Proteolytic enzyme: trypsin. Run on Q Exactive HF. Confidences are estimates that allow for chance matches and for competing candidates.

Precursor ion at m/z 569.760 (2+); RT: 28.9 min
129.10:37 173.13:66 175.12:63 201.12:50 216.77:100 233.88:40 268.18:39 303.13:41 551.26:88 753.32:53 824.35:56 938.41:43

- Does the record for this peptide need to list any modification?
  None to report.

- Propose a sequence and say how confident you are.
    VTNASDNFDR	almost certain, 99%

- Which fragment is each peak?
  a2 = 173.13 | y1 = 175.12 | b2 = 201.12 | y4 = 551.26 | y6 = 753.32 | y7 = 824.35 | y8 = 938.41